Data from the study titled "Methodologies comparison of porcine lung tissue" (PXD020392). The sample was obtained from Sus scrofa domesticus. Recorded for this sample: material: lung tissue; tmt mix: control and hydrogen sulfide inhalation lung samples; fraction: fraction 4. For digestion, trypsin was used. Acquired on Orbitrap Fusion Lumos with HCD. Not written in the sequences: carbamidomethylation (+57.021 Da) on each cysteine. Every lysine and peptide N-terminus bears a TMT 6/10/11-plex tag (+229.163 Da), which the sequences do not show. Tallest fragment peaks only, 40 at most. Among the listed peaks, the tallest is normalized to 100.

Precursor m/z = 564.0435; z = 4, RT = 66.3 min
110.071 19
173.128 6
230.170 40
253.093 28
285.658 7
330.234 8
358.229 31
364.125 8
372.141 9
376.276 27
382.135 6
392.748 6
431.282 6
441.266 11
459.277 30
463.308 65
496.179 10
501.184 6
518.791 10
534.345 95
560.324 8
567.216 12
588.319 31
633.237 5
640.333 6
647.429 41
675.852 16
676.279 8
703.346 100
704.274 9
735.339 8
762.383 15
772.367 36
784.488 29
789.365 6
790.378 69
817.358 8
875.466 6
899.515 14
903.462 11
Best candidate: QTEDSLANEHDHLASK (secure, 99%)
Modifications: only the fixed ones; Explained intensity: 91%; Bonds covered: 14 of 15; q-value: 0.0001; Neutral mass: 2252.145 Da; Residues the ladder does not order: N8-E9
Peak identities: {"376.276": "y1", "463.308": "y2", "534.345": "y3", "647.429": "y4", "784.488": "y5", "392.748": "y5^2+", "899.515": "y6", "518.791": "y7^2+", "640.333": "y9^2+", "675.852": "y10^2+", "358.229": "b1", "459.277": "b2", "588.319": "b3", "703.346": "b4", "790.378": "b5", "903.462": "b6", "735.339": "b11^2+", "441.266": "b2-18", "772.367": "b5-18", "330.234": "a1", "431.282": "a2", "560.324": "a3", "762.383": "a5", "875.466": "a6", "253.093": "internal HD", "364.125": "internal EHD-18", "382.135": "internal EHD", "496.179": "internal NEHD", "110.071": "H immonium", "230.170": "whole tag"}